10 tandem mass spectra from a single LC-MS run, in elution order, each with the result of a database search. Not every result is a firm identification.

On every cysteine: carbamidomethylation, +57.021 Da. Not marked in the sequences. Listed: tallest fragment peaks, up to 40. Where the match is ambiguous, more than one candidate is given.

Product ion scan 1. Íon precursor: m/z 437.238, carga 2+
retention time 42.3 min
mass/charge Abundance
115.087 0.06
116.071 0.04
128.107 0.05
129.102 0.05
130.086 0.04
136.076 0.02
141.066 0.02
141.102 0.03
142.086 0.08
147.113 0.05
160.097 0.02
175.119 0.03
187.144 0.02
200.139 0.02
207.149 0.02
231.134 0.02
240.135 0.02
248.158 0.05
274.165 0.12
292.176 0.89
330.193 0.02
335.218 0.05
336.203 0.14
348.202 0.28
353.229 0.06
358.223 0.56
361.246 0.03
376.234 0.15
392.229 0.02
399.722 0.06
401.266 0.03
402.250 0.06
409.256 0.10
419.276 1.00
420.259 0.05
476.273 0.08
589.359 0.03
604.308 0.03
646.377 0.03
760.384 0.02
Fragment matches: y1+ 147.11, y2+ 248.16, y3+ 361.25, y4+ 476.27, y5+ 589.36, y6+ 646.38, b2+ 141.07, y1-H2O+ 129.10, y1-NH3+ 130.09, y2-NH3+ 231.13, y8-H2O++ 399.72
First choice: GT[-18.0106]SGIDLTK
ID confidence: 0.35
Other candidates: GTS[-18.0106]GIDLTK (0.05); another sequence or form (0.60)
The site of the modification is ambiguous.

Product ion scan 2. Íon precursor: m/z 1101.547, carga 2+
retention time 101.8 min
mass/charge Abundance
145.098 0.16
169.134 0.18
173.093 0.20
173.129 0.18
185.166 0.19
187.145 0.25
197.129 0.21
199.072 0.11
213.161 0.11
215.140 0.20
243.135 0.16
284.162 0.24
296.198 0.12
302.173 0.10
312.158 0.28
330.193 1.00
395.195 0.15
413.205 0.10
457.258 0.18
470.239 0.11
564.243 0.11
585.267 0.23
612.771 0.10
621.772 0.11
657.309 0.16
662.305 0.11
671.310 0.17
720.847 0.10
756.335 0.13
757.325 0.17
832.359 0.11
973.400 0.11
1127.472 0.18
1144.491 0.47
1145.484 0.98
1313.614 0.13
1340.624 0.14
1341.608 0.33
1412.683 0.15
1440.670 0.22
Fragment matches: b2+ 173.09, b8+ 832.36, b11+ 1145.48, b12++ 621.77, b13+ 1341.61, b13++ 671.31, b14+ 1440.67, b14++ 720.85, y3-H2O+ 302.17, b11-H2O+ 1127.47, b11-H2O++ 564.24, b12-H2O++ 612.77, b13-H2O++ 662.31, a2+ 145.10, a13+ 1313.61, a14+ 1412.68, int PVV 296.20, int DPV 312.16, int TDPV 413.21, int DRPT 470.24
First choice: TATDGN[+0.9840]DRPTDPVVIESITIS
ID confidence: 0.70
Other candidates: another sequence or form (0.30)

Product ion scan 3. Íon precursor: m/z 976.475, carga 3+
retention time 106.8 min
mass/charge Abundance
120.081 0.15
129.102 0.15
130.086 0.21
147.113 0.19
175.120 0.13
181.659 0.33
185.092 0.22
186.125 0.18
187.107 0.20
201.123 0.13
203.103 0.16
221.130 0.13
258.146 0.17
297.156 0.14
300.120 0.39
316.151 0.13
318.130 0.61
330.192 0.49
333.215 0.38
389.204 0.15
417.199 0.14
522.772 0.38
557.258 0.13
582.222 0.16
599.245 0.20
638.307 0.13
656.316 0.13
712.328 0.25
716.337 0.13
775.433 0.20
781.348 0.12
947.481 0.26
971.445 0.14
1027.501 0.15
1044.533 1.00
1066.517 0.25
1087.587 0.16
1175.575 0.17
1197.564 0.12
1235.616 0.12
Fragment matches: y1+ 147.11, y3+ 333.22, y7+ 775.43, y9+ 947.48, y10+ 1044.53, y10++ 522.77, y11+ 1175.58, b2+ 203.10, b3+ 318.13, b4+ 417.20, b12+ 1235.62, y1-H2O+ 129.10, y1-NH3+ 130.09, b2-H2O+ 185.09, b3-H2O+ 300.12, b6-H2O+ 557.26, a4+ 389.20, int SV 187.11, int VT 201.12, int VTG 258.15, int TDV 316.15, int PGDNTN 599.25
First choice: TTDVTGVVTLPEGTEMVMPGDNTNISVK plus a sodium ion in place of a proton (+21.982 Da), site not determined
ID confidence: 0.40
Other candidates: another sequence or form (0.60)

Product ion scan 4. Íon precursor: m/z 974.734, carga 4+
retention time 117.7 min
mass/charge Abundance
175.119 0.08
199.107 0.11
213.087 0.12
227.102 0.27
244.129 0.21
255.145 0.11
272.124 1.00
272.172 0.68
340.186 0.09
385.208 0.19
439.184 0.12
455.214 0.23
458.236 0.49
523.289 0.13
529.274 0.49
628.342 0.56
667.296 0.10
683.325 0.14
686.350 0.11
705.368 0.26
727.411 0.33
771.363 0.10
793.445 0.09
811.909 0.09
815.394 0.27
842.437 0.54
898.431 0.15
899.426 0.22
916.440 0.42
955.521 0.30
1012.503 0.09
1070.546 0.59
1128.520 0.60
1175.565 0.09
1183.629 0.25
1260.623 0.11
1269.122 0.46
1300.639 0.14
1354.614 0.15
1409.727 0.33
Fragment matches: y1+ 175.12, y7+ 771.36, y8+ 899.43, y9+ 1012.50, y10+ 1175.57
First choice: VIAVDAVPTEVAATWQQPEANEETVAYLQYTSGSTR isolated at M+1
ID confidence: 0.60
Other candidates: another sequence or form (0.40)

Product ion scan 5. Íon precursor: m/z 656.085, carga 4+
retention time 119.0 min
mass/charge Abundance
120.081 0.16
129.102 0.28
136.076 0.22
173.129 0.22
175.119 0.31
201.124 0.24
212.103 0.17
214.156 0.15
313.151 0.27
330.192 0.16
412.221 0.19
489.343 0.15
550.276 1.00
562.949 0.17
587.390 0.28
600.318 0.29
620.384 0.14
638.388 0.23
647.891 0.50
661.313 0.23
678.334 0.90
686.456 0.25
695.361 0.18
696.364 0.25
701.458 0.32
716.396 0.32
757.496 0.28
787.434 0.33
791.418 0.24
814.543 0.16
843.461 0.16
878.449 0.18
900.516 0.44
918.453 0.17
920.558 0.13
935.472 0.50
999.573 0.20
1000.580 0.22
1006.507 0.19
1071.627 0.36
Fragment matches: y1+ 175.12, y4+ 550.28, y5+ 678.33, y6+ 791.42, y7+ 878.45, y8+ 935.47, y9+ 1006.51, b2+ 201.12, b8+ 843.46, b11++ 600.32, y5-NH3+ 661.31, y8-NH3+ 918.45, a2+ 173.13
First choice: ISGDLKTQIDQVESTAGSLQGQW[+3.9949]R
ID confidence: 0.40
Other candidates: another sequence or form (0.60)

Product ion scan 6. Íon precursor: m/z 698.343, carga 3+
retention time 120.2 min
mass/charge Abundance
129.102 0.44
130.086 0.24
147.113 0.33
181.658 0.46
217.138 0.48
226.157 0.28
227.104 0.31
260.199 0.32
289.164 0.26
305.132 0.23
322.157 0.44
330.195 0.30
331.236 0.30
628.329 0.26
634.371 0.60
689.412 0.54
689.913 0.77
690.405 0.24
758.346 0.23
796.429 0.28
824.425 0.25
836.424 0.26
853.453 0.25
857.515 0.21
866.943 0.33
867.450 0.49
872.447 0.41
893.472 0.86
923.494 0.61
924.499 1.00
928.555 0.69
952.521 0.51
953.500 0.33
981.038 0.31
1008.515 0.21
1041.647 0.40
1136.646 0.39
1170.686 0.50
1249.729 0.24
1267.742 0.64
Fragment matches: y6+ 628.33, y8+ 796.43, y9+ 893.47, y16++ 836.42, a2+ 322.16
First choice: WYAGEIDLHNPPAPMAPGR isolated at M+1
ID confidence: 0.60
Other candidates: another sequence or form (0.40)

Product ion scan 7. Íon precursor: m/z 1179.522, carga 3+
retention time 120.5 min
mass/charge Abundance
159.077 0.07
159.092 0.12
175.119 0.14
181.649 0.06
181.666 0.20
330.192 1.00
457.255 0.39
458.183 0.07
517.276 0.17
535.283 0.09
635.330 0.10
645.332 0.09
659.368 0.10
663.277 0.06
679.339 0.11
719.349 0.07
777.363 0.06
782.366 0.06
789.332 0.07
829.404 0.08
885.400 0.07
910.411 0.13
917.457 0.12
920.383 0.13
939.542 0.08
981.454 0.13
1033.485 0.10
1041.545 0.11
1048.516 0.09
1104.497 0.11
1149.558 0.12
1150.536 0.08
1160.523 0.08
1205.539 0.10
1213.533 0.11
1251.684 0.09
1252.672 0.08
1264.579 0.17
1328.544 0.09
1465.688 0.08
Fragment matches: y1+ 175.12, y5+ 635.33, y6+ 782.37, y7+ 910.41, y8+ 981.45, y10+ 1213.53, b7+ 789.33, y8-CH4SO+ 917.46, b4-H2O+ 458.18, b8-NH3+ 885.40, imm W 159.09
First choice: MWASAQNISGAGWSGMAEATSLDTMAQM[+15.9949]NQAFR isolated at M+1
ID confidence: 0.60
Other candidates: another sequence or form (0.40)

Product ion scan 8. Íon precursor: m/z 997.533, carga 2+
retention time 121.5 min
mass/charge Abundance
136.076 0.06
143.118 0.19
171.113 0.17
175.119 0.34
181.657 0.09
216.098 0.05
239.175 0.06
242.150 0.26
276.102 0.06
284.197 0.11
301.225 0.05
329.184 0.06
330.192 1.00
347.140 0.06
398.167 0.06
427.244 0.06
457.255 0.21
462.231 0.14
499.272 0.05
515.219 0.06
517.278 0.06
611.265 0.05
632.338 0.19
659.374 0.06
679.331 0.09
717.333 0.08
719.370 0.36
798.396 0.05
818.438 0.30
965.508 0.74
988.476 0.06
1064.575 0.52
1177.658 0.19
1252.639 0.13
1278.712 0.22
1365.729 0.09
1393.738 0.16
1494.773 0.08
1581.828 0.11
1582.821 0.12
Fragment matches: y1+ 175.12, y4+ 462.23, y6+ 632.34, y7+ 719.37, y8+ 818.44, y9+ 965.51, y10+ 1064.58, y11+ 1177.66, y12+ 1278.71, y13+ 1393.74, y14+ 1494.77, y15+ 1581.83, b2+ 171.11, b3+ 284.20, b8-H2O+ 798.40, a2+ 143.12, int QS 216.10, int LQ 242.15, int LQS 329.18, y15+ iso1 1582.82
First choice: AVLQSTDTLVFVSGITADR isolated at M+1
ID confidence: 0.99
Other candidates: nothing close

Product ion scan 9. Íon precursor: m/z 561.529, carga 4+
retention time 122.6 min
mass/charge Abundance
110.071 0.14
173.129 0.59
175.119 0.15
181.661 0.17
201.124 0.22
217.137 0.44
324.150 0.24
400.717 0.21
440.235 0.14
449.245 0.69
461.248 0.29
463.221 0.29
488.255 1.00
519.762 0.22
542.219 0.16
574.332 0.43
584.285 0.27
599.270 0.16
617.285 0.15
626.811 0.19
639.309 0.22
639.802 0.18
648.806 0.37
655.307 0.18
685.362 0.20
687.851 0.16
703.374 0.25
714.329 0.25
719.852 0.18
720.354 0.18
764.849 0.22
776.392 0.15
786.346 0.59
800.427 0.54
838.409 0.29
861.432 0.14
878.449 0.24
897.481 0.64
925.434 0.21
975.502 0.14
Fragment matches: y1+ 175.12, y8+ 878.45, y9+ 975.50, y9++ 488.26, b8+ 838.41, imm H 110.07
First choice: HLLGTDSNVQSDPPTDGVHPR isolated at M+1
ID confidence: 0.60
Other candidates: another sequence or form (0.40)

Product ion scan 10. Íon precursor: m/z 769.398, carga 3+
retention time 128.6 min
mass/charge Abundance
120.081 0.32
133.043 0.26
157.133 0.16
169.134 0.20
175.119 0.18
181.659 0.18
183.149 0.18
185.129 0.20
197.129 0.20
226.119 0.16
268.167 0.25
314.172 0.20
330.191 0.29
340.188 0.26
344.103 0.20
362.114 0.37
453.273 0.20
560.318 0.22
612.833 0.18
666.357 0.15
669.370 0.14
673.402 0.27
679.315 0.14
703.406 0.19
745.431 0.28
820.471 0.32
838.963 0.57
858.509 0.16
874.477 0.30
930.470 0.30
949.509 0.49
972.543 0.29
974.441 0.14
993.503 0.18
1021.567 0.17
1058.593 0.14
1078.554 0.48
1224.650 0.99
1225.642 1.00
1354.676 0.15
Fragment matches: y1+ 175.12, y6+ 745.43, y11+ 1224.65, y11++ 612.83, y12++ 669.37, y15++ 838.96, y16++ 874.48, y18++ 972.54, b3+ 362.11, b3-H2O+ 344.10, int PVA 268.17, int PIE 340.19, int PIEL 453.27, imm C(cam) 133.04, y11+ iso1 1225.64
First choice: NSCPVAPIELPSGHTAWLVTR isolated at M+1
ID confidence: 0.90
Other candidates: nothing close

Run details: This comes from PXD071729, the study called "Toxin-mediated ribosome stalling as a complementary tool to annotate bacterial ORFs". The sample was obtained from Mycobacterium tuberculosis H37Rv. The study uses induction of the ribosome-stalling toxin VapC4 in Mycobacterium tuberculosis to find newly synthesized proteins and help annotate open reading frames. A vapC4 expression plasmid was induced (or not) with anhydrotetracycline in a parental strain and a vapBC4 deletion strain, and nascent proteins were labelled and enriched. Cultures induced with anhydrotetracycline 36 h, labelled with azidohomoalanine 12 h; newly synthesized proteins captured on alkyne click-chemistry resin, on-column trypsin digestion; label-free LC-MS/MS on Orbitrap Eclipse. Proteolysis was carried out with trypsin. The measurements were made on Orbitrap Eclipse.